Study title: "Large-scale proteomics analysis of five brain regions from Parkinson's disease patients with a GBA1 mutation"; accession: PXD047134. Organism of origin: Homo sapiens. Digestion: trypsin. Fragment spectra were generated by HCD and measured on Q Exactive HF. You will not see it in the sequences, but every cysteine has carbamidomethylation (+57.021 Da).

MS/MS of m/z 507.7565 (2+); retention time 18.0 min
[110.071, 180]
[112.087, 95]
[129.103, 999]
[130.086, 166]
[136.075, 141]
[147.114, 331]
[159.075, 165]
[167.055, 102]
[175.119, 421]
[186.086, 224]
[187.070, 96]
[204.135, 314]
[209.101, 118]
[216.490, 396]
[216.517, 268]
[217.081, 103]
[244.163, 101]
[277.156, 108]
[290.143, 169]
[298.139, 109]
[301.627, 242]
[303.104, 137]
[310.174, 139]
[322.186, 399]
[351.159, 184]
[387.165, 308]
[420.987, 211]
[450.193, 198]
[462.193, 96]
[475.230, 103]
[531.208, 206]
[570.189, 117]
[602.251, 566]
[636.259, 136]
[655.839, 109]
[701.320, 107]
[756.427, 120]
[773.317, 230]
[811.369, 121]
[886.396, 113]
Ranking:
- KIHADMDGK (very high)
Modifications: none
Calculated mass: 1013.4964 Da
Mass error: +2.0 ppm
Bond coverage: 6 of 8
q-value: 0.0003
Ions assigned: 110.071 [immonium H], 129.103 [y1-H2O], 130.086 [y1-NH3], 147.114 [y1], 204.135 [y2], 322.186 [IHA internal], 387.165 [y7(2+)], 450.193 [y4], 636.259 [y6], 773.317 [y7], 811.369 [b7], 886.396 [y8]